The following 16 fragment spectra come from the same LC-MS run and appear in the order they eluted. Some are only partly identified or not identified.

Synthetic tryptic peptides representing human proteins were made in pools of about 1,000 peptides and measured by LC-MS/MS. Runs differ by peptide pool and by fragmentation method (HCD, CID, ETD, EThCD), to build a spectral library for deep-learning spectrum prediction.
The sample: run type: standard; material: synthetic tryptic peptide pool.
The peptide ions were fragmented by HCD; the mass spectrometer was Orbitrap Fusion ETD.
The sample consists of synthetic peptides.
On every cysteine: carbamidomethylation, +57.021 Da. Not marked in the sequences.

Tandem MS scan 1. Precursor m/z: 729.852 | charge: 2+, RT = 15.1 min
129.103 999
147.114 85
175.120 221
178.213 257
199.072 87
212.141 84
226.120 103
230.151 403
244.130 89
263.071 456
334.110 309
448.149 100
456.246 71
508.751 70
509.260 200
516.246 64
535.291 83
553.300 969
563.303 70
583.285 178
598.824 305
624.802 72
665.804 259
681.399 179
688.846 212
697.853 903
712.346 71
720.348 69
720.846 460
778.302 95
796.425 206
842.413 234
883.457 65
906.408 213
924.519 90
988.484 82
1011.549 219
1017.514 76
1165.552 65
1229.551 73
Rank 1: M[Oxidation]DANSKDKPPET[Dehydrated]K
Reliability: fairly confident
Calculated monoisotopic mass: 1457.6820 Da; Precursor neutral mass: 1457.689 Da
Fragment ions:
129.103 999 y1-H2O
147.114 85 y1
175.120 221 none
178.213 257 none
199.072 87 b2-CH4SO
212.141 84 y2-H2O
226.120 103 none
230.151 403 y2
244.130 89 internal KD
263.071 456 b2
334.110 309 b3
448.149 100 b4
456.246 71 y4
508.751 70 none
509.260 200 none
516.246 64 none
535.291 83 y5-H2O
553.300 969 y5
563.303 70 y10²⁺
583.285 178 none
598.824 305 y11²⁺
624.802 72 none
665.804 259 none
681.399 179 y6
688.846 212 none
697.853 903 p-CH4SO²⁺
712.346 71 none
720.348 69 none
720.846 460 p-H2O²⁺
778.302 95 b7
796.425 206 y7
842.413 234 b8-CH4SO
883.457 65 none
906.408 213 b8
924.519 90 y8
988.484 82 none
1011.549 219 y9
1017.514 76 none
1165.552 65 b11-CH4SO
1229.551 73 b11

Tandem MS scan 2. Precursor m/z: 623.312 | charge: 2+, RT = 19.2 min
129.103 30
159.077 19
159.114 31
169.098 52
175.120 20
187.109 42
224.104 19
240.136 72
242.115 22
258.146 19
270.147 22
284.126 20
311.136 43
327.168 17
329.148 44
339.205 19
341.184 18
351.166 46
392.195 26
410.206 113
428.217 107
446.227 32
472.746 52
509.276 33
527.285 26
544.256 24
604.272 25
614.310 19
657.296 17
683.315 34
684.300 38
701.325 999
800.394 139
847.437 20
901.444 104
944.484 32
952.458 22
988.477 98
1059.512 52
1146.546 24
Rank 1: VSASTVPTD[Dehydrated]GSSR
Reliability: doubtful
Lower-ranked matches: VSASTVPTDGSS[Dehydrated]R - doubtful; VSASTVPTDGS[Dehydrated]SR - doubtful; VSASTVPT[Dehydrated]DGSSR - doubtful
These differ only in where the modification sits.
Precursor neutral mass: 1244.609 Da
Fragment ions, assuming the first:
129.103 30 none
159.077 19 internal SA
159.114 31 a2
169.098 52 b2-H2O
175.120 20 y1
187.109 42 b2
224.104 19 none
240.136 72 b3-H2O
242.115 22 none
258.146 19 b3
270.147 22 none
284.126 20 none
311.136 43 none
327.168 17 b4-H2O
329.148 44 none
339.205 19 none
341.184 18 none
351.166 46 y7²⁺
392.195 26 none
410.206 113 none
428.217 107 b5-H2O
446.227 32 b5
472.746 52 none
509.276 33 none
527.285 26 b6-H2O
544.256 24 none
604.272 25 y6
614.310 19 p-H2O²⁺
657.296 17 none
683.315 34 y7-H2O
684.300 38 y7-NH3
701.325 999 y7
800.394 139 y8
847.437 20 none
901.444 104 y9
944.484 32 none
952.458 22 none
988.477 98 y10
1059.512 52 y11
1146.546 24 y12

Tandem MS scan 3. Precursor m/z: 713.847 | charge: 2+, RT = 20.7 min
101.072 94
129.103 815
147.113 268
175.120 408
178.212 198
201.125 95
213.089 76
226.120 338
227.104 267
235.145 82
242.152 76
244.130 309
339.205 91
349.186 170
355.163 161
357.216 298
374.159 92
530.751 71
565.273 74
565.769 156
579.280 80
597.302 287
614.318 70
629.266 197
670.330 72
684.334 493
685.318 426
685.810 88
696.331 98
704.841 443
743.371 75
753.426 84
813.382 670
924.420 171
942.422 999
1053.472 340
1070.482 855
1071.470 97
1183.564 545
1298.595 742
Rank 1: KDIQEESTFSSR
Reliability: confident
Calculated monoisotopic mass: 1425.6736 Da; Precursor neutral mass: 1425.679 Da
Fragment ions:
101.072 94 imm. Q
129.103 815 none
147.113 268 none
175.120 408 y1
178.212 198 none
201.125 95 none
213.089 76 none
226.120 338 b2-H2O
227.104 267 b2-NH3
235.145 82 none
242.152 76 internal IQ
244.130 309 b2
339.205 91 b3-H2O
349.186 170 y3
355.163 161 none
357.216 298 b3
374.159 92 none
530.751 71 b9-H2O²⁺
565.273 74 none
565.769 156 none
579.280 80 none
597.302 287 y5
614.318 70 b5
629.266 197 none
670.330 72 none
684.334 493 y6
685.318 426 none
685.810 88 none
696.331 98 none
704.841 443 p-H2O²⁺
743.371 75 b6
753.426 84 none
813.382 670 y7
924.420 171 y8-H2O
942.422 999 y8
1053.472 340 none
1070.482 855 y9
1071.470 97 y9+i
1183.564 545 y10
1298.595 742 y11

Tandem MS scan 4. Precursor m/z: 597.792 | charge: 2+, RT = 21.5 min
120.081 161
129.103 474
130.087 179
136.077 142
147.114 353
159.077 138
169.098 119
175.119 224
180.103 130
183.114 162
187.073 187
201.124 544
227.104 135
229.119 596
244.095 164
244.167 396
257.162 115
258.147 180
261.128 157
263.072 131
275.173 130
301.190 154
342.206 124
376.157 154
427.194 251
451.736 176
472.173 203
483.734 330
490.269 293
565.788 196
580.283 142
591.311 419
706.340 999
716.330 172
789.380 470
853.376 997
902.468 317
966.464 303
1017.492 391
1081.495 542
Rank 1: IDIM[Oxidation]DTSQQK
Reliability: confident
Calculated monoisotopic mass: 1193.5598 Da; Precursor neutral mass: 1193.569 Da
Fragment ions:
120.081 161 none
129.103 474 y1-H2O
130.087 179 y1-NH3
136.077 142 none
147.114 353 y1
159.077 138 none
169.098 119 none
175.119 224 none
180.103 130 none
183.114 162 none
187.073 187 none
201.124 544 a2
227.104 135 none
229.119 596 b2
244.095 164 none
244.167 396 none
257.162 115 y2-H2O
258.147 180 y2-NH3
261.128 157 internal IM[Oxidation]
263.072 131 internal M[Oxidation]D
275.173 130 y2
301.190 154 none
342.206 124 b3
376.157 154 internal DIM[Oxidation]
427.194 251 y7²⁺
451.736 176 y8-CH4SO²⁺
472.173 203 none
483.734 330 y8²⁺
490.269 293 y4
565.788 196 p-CH4SO²⁺
580.283 142 none
591.311 419 y5
706.340 999 y6
716.330 172 none
789.380 470 y7-CH4SO
853.376 997 y7
902.468 317 y8-CH4SO
966.464 303 y8
1017.492 391 y9-CH4SO
1081.495 542 y9

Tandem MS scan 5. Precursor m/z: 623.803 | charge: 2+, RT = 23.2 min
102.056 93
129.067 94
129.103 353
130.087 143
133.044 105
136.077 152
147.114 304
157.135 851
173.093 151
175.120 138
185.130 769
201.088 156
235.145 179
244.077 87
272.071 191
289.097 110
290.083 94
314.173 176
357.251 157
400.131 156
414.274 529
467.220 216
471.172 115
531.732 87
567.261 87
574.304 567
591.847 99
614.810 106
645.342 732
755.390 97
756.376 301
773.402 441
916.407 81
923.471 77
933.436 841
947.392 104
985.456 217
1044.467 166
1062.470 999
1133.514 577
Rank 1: IAECQACGPLK
Reliability: confident
Calculated monoisotopic mass: 1245.5846 Da; Precursor neutral mass: 1245.591 Da
Fragment ions:
102.056 93 imm. E
129.067 94 none
129.103 353 y1-H2O
130.087 143 y1-NH3
133.044 105 imm. C(cam)
136.077 152 none
147.114 304 y1
157.135 851 a2
173.093 151 internal AE-CO
175.120 138 none
185.130 769 b2
201.088 156 internal AE
235.145 179 none
244.077 87 none
272.071 191 internal EC-H2O
289.097 110 internal CQ
290.083 94 internal EC
314.173 176 b3
357.251 157 y3
400.131 156 none
414.274 529 y4
467.220 216 y8²⁺
471.172 115 none
531.732 87 none
567.261 87 y10²⁺
574.304 567 y5
591.847 99 none
614.810 106 none
645.342 732 y6
755.390 97 none
756.376 301 y7-NH3
773.402 441 y7
916.407 81 y8-NH3
923.471 77 none
933.436 841 y8
947.392 104 none
985.456 217 none
1044.467 166 y9-H2O
1062.470 999 y9
1133.514 577 y10

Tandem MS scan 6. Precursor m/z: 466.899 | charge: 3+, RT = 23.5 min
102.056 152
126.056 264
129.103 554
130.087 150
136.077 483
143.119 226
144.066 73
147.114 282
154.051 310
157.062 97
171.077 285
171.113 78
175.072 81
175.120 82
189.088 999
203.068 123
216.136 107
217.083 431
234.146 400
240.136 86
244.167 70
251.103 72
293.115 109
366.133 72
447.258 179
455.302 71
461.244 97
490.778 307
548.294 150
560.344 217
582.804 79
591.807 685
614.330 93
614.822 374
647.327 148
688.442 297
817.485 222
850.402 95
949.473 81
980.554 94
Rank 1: SESDYEKLNVSK
Reliability: confident
Calculated monoisotopic mass: 1397.6674 Da; Precursor neutral mass: 1397.675 Da
Fragment ions:
102.056 152 imm. E
126.056 264 none
129.103 554 y1-H2O
130.087 150 y1-NH3
136.077 483 imm. Y
143.119 226 none
144.066 73 none
147.114 282 y1
154.051 310 none
157.062 97 none
171.077 285 none
171.113 78 none
175.072 81 internal SD-CO
175.120 82 none
189.088 999 a2
203.068 123 internal SD
216.136 107 y2-H2O
217.083 431 b2
234.146 400 y2
240.136 86 none
244.167 70 none
251.103 72 none
293.115 109 internal YE
366.133 72 internal SDY
447.258 179 y4
455.302 71 internal KLNV
461.244 97 none
490.778 307 y8²⁺
548.294 150 y9²⁺
560.344 217 y5
582.804 79 y10-H2O²⁺
591.807 685 y10²⁺
614.330 93 none
614.822 374 none
647.327 148 y11-H2O²⁺
688.442 297 y6
817.485 222 y7
850.402 95 none
949.473 81 none
980.554 94 y8

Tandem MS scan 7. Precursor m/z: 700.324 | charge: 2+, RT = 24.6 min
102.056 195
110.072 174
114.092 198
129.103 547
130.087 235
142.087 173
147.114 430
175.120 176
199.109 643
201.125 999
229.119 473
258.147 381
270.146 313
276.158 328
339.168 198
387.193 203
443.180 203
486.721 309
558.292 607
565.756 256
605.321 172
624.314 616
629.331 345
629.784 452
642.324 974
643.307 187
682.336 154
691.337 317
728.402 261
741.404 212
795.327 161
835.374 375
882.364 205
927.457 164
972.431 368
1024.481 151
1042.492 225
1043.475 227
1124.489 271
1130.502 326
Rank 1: [Acetyl]-VGASAHDDSLEEK
Reliability: leaning
Precursor neutral mass: 1398.633 Da
Fragment ions:
102.056 195 imm. E
110.072 174 imm. H
114.092 198 a1
129.103 547 y1-H2O
130.087 235 y1-NH3
142.087 173 b1
147.114 430 y1
175.120 176 none
199.109 643 b2
201.125 999 internal SL
229.119 473 none
258.147 381 y2-H2O
270.146 313 b3
276.158 328 y2
339.168 198 b4-H2O
387.193 203 y3-H2O
443.180 203 none
486.721 309 y8²⁺
558.292 607 none
565.756 256 y10²⁺
605.321 172 y5
624.314 616 none
629.331 345 none
629.784 452 y12²⁺
642.324 974 none
643.307 187 none
682.336 154 none
691.337 317 none
728.402 261 none
741.404 212 none
795.327 161 b8
835.374 375 y7
882.364 205 b9
927.457 164 none
972.431 368 y8
1024.481 151 none
1042.492 225 none
1043.475 227 y9
1124.489 271 b11
1130.502 326 y10

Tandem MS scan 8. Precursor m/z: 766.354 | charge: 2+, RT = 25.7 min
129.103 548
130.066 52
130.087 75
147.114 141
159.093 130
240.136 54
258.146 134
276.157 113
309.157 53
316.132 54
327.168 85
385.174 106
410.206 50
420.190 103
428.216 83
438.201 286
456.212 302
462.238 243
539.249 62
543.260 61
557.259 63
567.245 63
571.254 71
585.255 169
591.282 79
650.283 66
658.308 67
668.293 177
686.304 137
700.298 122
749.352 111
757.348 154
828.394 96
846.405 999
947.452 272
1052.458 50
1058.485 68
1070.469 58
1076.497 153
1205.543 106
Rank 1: ES[Dehydrated]KEETPGTEWEK
Reliability: tentative
Lower-ranked matches: E[Dehydrated]SKEETPGTEWEK - tentative
These differ only in where the modification sits.
Precursor neutral mass: 1530.693 Da
Fragment ions, assuming the first:
129.103 548 y1-H2O
130.066 52 none
130.087 75 y1-NH3
147.114 141 y1
159.093 130 imm. W
240.136 54 none
258.146 134 y2-H2O
276.157 113 y2
309.157 53 b3-H2O
316.132 54 internal EW
327.168 85 b3
385.174 106 internal ETPG
410.206 50 none
420.190 103 none
428.216 83 a4
438.201 286 b4-H2O
456.212 302 b4
462.238 243 y3
539.249 62 none
543.260 61 none
557.259 63 a5
567.245 63 b5-H2O
571.254 71 internal PGTEW
585.255 169 b5
591.282 79 y4
650.283 66 none
658.308 67 a6
668.293 177 b6-H2O
686.304 137 b6
700.298 122 internal PGTEWE
749.352 111 y6
757.348 154 p-H2O²⁺
828.394 96 y7-H2O
846.405 999 y7
947.452 272 y8
1052.458 50 b10-H2O
1058.485 68 y9-H2O
1070.469 58 b10
1076.497 153 y9
1205.543 106 y10

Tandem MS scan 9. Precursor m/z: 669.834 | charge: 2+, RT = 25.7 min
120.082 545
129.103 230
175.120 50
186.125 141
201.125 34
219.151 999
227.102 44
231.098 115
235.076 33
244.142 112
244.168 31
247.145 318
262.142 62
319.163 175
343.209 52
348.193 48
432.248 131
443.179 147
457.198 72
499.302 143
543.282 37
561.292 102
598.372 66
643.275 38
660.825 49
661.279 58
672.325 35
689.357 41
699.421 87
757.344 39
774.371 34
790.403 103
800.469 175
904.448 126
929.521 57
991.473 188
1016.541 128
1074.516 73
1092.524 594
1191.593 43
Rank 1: FVTSNTQELGKD
Reliability: confident
Calculated monoisotopic mass: 1337.6463 Da; Precursor neutral mass: 1337.653 Da
Fragment ions:
120.082 545 imm. F
129.103 230 none
175.120 50 none
186.125 141 internal GK
201.125 34 internal VT
219.151 999 a2
227.102 44 none
231.098 115 none
235.076 33 none
244.142 112 none
244.168 31 none
247.145 318 b2
262.142 62 y2
319.163 175 y3
343.209 52 none
348.193 48 b3
432.248 131 y4
443.179 147 none
457.198 72 none
499.302 143 none
543.282 37 y5-H2O
561.292 102 y5
598.372 66 none
643.275 38 none
660.825 49 p-H2O²⁺
661.279 58 none
672.325 35 y6-NH3
689.357 41 y6
699.421 87 none
757.344 39 none
774.371 34 none
790.403 103 y7
800.469 175 none
904.448 126 y8
929.521 57 none
991.473 188 y9
1016.541 128 none
1074.516 73 y10-H2O
1092.524 594 y10
1191.593 43 y11

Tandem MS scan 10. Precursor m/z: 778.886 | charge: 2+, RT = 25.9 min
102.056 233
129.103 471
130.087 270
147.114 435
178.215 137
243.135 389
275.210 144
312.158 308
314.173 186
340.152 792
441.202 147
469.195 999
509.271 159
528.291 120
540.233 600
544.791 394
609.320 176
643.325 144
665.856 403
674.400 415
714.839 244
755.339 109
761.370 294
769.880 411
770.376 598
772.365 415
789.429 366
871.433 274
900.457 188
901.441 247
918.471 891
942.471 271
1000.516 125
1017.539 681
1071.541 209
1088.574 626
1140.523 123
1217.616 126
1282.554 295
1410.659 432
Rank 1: ED[Dehydrated]LEAVEDRENKK
Reliability: tentative
Lower-ranked matches: E[Dehydrated]DLEAVEDRENKK - doubtful
These differ only in where the modification sits.
Precursor neutral mass: 1555.757 Da
Fragment ions, assuming the first:
102.056 233 a1
129.103 471 y1-H2O
130.087 270 y1-NH3
147.114 435 y1
178.215 137 none
243.135 389 internal LE
275.210 144 y2
312.158 308 a3
314.173 186 internal LEA
340.152 792 b3
441.202 147 a4
469.195 999 b4
509.271 159 y8²⁺
528.291 120 internal RENK
540.233 600 b5
544.791 394 y9²⁺
609.320 176 y10²⁺
643.325 144 none
665.856 403 y11²⁺
674.400 415 y5
714.839 244 none
755.339 109 none
761.370 294 none
769.880 411 p-H2O²⁺
770.376 598 p-NH3²⁺
772.365 415 none
789.429 366 y6
871.433 274 none
900.457 188 y7-H2O
901.441 247 y7-NH3
918.471 891 y7
942.471 271 none
1000.516 125 y8-NH3
1017.539 681 y8
1071.541 209 y9-NH3
1088.574 626 y9
1140.523 123 none
1217.616 126 y10
1282.554 295 b11
1410.659 432 b12

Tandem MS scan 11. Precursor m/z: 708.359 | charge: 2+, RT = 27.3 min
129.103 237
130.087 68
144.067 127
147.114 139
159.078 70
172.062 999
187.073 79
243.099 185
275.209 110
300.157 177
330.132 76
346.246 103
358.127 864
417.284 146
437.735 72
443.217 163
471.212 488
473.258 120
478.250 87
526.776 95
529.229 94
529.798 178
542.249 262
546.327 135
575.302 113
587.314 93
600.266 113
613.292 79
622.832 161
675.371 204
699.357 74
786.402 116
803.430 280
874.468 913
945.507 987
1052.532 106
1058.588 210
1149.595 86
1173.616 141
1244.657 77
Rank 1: [Acetyl]-EADLAAQEEAAKK
Reliability: fairly confident
Calculated monoisotopic mass: 1414.6940 Da; Precursor neutral mass: 1414.703 Da
Fragment ions:
129.103 237 y1-H2O
130.087 68 y1-NH3
144.067 127 a1
147.114 139 y1
159.078 70 internal AD-CO
172.062 999 b1
187.073 79 internal AD
243.099 185 b2
275.209 110 y2
300.157 177 internal ADL
330.132 76 a3
346.246 103 y3
358.127 864 b3
417.284 146 y4
437.735 72 y8²⁺
443.217 163 a4
471.212 488 b4
473.258 120 y9²⁺
478.250 87 none
526.776 95 none
529.229 94 none
529.798 178 y10²⁺
542.249 262 b5
546.327 135 y5
575.302 113 none
587.314 93 y11²⁺
600.266 113 none
613.292 79 b6
622.832 161 y12²⁺
675.371 204 y6
699.357 74 p-H2O²⁺
786.402 116 y7-NH3
803.430 280 y7
874.468 913 y8
945.507 987 y9
1052.532 106 none
1058.588 210 y10
1149.595 86 none
1173.616 141 y11
1244.657 77 y12

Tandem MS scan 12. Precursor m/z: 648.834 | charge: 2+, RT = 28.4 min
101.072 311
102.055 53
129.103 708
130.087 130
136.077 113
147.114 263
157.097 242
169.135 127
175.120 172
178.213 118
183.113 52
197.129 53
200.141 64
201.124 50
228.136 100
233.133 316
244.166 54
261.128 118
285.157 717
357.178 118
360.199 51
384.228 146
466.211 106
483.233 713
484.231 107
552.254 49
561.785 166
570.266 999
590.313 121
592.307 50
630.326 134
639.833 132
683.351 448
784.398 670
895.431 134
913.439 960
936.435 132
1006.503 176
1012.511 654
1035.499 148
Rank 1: GVQVETISPGD[Dehydrated]GR
Reliability: fairly confident
Calculated monoisotopic mass: 1295.6470 Da; Precursor neutral mass: 1295.653 Da
Fragment ions:
101.072 311 imm. Q
102.055 53 imm. E
129.103 708 a2
130.087 130 none
136.077 113 none
147.114 263 none
157.097 242 b2
169.135 127 none
175.120 172 y1
178.213 118 none
183.113 52 internal IS-H2O
197.129 53 none
200.141 64 internal VQ-CO
201.124 50 internal IS
228.136 100 internal VQ
233.133 316 none
244.166 54 none
261.128 118 none
285.157 717 b3
357.178 118 internal QVE
360.199 51 none
384.228 146 b4
466.211 106 y5-NH3
483.233 713 y5
484.231 107 y5+i
552.254 49 y6-H2O
561.785 166 y11-H2O²⁺
570.266 999 y6
590.313 121 none
592.307 50 none
630.326 134 none
639.833 132 p-H2O²⁺
683.351 448 y7
784.398 670 y8
895.431 134 y9-H2O
913.439 960 y9
936.435 132 none
1006.503 176 none
1012.511 654 y10
1035.499 148 none

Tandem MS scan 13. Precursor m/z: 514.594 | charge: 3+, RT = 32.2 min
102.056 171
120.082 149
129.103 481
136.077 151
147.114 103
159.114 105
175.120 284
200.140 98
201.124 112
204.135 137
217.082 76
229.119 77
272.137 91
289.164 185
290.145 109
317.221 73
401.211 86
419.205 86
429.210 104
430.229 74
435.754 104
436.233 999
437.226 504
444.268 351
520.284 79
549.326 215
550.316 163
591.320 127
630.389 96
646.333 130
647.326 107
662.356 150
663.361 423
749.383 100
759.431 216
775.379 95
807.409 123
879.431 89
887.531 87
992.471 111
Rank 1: LDKYAASENIFNR as its M+1 isotope
Reliability: doubtful
Lower-ranked matches: LDKYAASEN[Deamidated]IFNR - doubtful
The 1 Da shift has two readings: isotope or deamidation.
Precursor neutral mass: 1540.760 Da (M+1 peak)
Fragment ions, assuming the first:
102.056 171 imm. E
120.082 149 imm. F
129.103 481 none
136.077 151 imm. Y
147.114 103 none
159.114 105 none
175.120 284 y1
200.140 98 none
201.124 112 a2
204.135 137 none
217.082 76 internal SE
229.119 77 b2
272.137 91 y2-NH3
289.164 185 y2
290.145 109 none
317.221 73 none
401.211 86 none
419.205 86 y3-NH3
429.210 104 none
430.229 74 none
435.754 104 none
436.233 999 y3
437.226 504 none
444.268 351 none
520.284 79 b4
549.326 215 y4
550.316 163 none
591.320 127 b5
630.389 96 none
646.333 130 y5-NH3
647.326 107 y5-NH3+i
662.356 150 b6
663.361 423 y5
749.383 100 b7
759.431 216 none
775.379 95 y6-NH3
807.409 123 none
879.431 89 y7
887.531 87 none
992.471 111 b9

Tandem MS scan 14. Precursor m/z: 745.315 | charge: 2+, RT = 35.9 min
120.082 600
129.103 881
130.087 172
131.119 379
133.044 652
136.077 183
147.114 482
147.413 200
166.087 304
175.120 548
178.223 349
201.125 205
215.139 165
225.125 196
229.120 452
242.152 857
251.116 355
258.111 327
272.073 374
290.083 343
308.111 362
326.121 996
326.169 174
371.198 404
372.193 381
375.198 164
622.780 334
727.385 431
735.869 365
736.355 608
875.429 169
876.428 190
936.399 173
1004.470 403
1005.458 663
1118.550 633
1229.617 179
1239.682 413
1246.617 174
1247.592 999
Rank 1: NKEFQECVECF
Reliability: fairly confident
Calculated monoisotopic mass: 1488.6014 Da; Precursor neutral mass: 1488.615 Da
Fragment ions:
120.082 600 imm. F
129.103 881 none
130.087 172 none
131.119 379 none
133.044 652 imm. C(cam)
136.077 183 none
147.114 482 none
147.413 200 none
166.087 304 y1
175.120 548 none
178.223 349 none
201.125 205 none
215.139 165 none
225.125 196 none
229.120 452 none
242.152 857 none
251.116 355 none
258.111 327 none
272.073 374 none
290.083 343 none
308.111 362 y2-H2O
326.121 996 y2
326.169 174 none
371.198 404 none
372.193 381 b3
375.198 164 none
622.780 334 none
727.385 431 none
735.869 365 none
736.355 608 none
875.429 169 none
876.428 190 none
936.399 173 b7
1004.470 403 none
1005.458 663 none
1118.550 633 none
1229.617 179 none
1239.682 413 none
1246.617 174 none
1247.592 999 none

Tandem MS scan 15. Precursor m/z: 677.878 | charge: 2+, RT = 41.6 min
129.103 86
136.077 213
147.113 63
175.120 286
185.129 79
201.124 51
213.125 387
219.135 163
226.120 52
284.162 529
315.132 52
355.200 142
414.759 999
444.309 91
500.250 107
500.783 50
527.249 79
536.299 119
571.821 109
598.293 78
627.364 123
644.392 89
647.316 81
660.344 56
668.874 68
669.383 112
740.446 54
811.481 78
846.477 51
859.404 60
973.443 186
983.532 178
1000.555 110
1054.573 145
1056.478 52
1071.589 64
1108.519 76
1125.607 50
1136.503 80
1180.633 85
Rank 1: [Acetyl]-GLAAGDAIAEIRR
Reliability: fairly confident
Calculated monoisotopic mass: 1353.7365 Da; Precursor neutral mass: 1353.741 Da
Fragment ions:
129.103 86 none
136.077 213 none
147.113 63 none
175.120 286 y1
185.129 79 a2
201.124 51 none
213.125 387 b2
219.135 163 none
226.120 52 none
284.162 529 b3
315.132 52 internal AAGD
355.200 142 b4
414.759 999 y7²⁺
444.309 91 y3
500.250 107 none
500.783 50 y9²⁺
527.249 79 b6
536.299 119 y10²⁺
571.821 109 y11²⁺
598.293 78 b7
627.364 123 y5-NH3
644.392 89 y5
647.316 81 none
660.344 56 none
668.874 68 p-H2O²⁺
669.383 112 none
740.446 54 y6-NH3
811.481 78 y7-NH3
846.477 51 none
859.404 60 none
973.443 186 none
983.532 178 y9-NH3
1000.555 110 y9
1054.573 145 y10-NH3
1056.478 52 none
1071.589 64 y10
1108.519 76 none
1125.607 50 y11-NH3
1136.503 80 none
1180.633 85 b12

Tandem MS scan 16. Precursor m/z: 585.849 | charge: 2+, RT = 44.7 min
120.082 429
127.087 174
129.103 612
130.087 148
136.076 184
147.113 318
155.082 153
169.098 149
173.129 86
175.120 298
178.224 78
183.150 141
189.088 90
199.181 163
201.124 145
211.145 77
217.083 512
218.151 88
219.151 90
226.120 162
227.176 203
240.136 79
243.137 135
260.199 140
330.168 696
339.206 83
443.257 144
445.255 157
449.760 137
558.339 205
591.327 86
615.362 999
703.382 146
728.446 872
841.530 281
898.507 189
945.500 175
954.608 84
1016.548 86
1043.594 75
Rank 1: SELLLGLAAQR
Reliability: confident
Calculated monoisotopic mass: 1169.6768 Da; Precursor neutral mass: 1169.683 Da
Fragment ions:
120.082 429 none
127.087 174 none
129.103 612 none
130.087 148 none
136.076 184 none
147.113 318 none
155.082 153 none
169.098 149 none
173.129 86 none
175.120 298 y1
178.224 78 none
183.150 141 none
189.088 90 a2
199.181 163 internal LL-CO
201.124 145 none
211.145 77 none
217.083 512 b2
218.151 88 none
219.151 90 none
226.120 162 none
227.176 203 internal LL
240.136 79 none
243.137 135 internal EL
260.199 140 none
330.168 696 b3
339.206 83 none
443.257 144 b4
445.255 157 y4
449.760 137 none
558.339 205 y5
591.327 86 none
615.362 999 y6
703.382 146 none
728.446 872 y7
841.530 281 y8
898.507 189 none
945.500 175 none
954.608 84 y9
1016.548 86 none
1043.594 75 none